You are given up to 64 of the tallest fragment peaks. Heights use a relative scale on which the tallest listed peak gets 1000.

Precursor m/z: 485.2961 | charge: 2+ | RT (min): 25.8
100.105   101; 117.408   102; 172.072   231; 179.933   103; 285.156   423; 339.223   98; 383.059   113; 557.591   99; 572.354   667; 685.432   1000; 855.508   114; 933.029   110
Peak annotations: 572.35 [y5], 685.43 [y6], 172.07 [b2], 285.16 [b3]
Candidate sequences:
1. NGIIGINLR, probability 90%
Chemical formula: C42H76N14O12
Theoretical neutral mass: 968.5767 Da
Error: +1.0 ppm
Explained intensity: 73%
Organism: Eubacterium maltosivorans
Precursor neutral mass: 968.578 Da
Order taken from the database: N1-G2, G5-R9

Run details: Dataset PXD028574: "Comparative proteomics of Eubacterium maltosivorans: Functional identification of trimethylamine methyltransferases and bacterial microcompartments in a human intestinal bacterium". The biological material was derived from Eubacterium maltosivorans. The sample: material: cells; medium: basal medium with 2.5 g/L peptone and 2.5 g/L yeast extract; treatment: carnitine; dose: 20 mM; time: late exponential phase. Digestion: trypsin. The instrument in this experiment was Orbitrap Exploris 480; ions were fragmented by HCD.